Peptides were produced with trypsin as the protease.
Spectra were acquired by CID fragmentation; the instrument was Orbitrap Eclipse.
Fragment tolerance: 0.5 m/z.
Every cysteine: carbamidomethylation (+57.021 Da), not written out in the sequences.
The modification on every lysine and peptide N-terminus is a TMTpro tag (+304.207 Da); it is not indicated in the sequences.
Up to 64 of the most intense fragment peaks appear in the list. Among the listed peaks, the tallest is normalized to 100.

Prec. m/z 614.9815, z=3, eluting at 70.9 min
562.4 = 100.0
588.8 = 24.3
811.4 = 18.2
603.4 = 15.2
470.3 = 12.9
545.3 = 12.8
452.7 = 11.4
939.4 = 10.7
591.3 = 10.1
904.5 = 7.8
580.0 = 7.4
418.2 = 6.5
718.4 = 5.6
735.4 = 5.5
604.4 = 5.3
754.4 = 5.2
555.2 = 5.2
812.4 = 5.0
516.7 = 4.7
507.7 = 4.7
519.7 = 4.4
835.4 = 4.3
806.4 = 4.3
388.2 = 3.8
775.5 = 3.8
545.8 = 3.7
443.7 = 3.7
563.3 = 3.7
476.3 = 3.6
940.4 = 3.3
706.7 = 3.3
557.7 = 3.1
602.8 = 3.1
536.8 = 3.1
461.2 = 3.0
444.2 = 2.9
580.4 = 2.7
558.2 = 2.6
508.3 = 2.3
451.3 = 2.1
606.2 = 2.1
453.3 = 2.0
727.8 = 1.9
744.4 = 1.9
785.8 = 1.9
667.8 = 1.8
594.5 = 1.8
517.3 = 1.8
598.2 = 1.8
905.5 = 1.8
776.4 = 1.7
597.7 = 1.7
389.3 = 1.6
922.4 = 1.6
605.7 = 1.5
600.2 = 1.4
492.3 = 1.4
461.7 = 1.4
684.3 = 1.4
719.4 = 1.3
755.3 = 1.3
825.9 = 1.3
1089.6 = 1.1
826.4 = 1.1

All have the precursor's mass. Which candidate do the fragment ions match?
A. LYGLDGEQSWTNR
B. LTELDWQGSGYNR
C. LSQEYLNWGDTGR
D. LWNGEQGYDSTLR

Candidate D. b and y ions matched in the spectrum: 3 for A, 3 for B, 2 for C and 14 for D.

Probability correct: 0.99
Peak identities:
- b1, 418.2
- b5²⁺, 452.7
- y8²⁺, 470.3
- y4, 476.3
- b6-H2O²⁺, 507.7
- b7²⁺, 545.3
- y5, 591.3
- b3, 718.4
- b3 13C, 719.4
- y6, 754.4
- y6 13C, 755.3
- b4, 775.5
- b4 13C, 776.4
- y7, 811.4
- y7 13C, 812.4
- b5, 904.5
- b5 13C, 905.5
- y8, 939.4
- y8 13C, 940.4
- b7, 1089.6